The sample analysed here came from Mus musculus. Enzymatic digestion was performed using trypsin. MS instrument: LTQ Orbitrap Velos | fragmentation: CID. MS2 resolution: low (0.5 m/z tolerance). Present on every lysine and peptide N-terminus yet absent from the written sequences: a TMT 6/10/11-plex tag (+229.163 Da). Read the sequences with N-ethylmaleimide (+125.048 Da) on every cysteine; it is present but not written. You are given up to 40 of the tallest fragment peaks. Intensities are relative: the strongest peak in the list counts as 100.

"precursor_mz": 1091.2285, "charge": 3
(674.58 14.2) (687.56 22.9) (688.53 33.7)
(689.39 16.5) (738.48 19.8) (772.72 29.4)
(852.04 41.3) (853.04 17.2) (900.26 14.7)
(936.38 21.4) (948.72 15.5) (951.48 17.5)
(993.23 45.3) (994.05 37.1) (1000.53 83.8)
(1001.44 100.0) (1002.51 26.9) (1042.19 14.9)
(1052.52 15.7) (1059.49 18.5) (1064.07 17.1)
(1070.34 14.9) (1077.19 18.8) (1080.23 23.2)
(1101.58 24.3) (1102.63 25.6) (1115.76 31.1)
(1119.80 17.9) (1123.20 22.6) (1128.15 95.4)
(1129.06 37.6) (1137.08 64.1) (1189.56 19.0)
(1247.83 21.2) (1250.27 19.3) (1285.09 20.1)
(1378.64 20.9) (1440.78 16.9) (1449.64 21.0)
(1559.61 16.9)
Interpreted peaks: 687.56 is y4 | 1000.53 is y7 | 1101.58 is y8 | 1042.19 is y16++ | 951.48 is b6 | 1052.52 is b7 | 1189.56 is b8 | 688.53 is b10++ | 852.04 is b12++ | 900.26 is b13++ | 993.23 is b15++ | 1077.19 is b16-H2O++ | 936.38 is b14++ or y22-H2O+++
ID: AFQFVETHGEVCPANWTPESPTIK (prob. 0.90)
Modifications: only the fixed ones
Precursor error: +6.5 ppm
Matched intensity: 32%
Cleavages seen: 10 of 23